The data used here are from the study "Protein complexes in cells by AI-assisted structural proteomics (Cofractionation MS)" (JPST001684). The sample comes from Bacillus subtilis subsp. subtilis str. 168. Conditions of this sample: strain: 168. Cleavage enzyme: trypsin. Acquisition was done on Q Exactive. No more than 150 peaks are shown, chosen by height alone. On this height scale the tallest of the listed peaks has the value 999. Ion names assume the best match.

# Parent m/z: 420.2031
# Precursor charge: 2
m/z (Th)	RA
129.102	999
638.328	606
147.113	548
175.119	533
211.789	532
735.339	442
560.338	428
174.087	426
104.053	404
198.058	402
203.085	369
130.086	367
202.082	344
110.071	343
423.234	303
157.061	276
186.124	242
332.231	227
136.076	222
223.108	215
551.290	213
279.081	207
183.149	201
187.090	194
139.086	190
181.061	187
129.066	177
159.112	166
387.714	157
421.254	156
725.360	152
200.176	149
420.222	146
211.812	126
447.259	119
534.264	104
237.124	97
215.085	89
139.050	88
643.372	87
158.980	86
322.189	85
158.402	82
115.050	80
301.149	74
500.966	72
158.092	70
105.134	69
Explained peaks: y1 at 175.119, y2 at 322.189, y3 at 423.234, y4 at 551.290, y5 at 638.328, y6 at 725.360, b2 at 202.082, y1-NH3 at 158.092, y4-NH3 at 534.264, a2 at 174.087
Call: NSSQTFR
Confidence: 99%
Molecular formula: C34H54N12O13; Theoretical neutral mass: 838.3933 Da; Explained intensity: 24%; Bonds covered: 6 of 6; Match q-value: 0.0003; From protein: DNA topoisomerase 3 (topB, P96583); Position in protein: 598-604; Species: Bacillus subtilis; Observed mass: 838.392 Da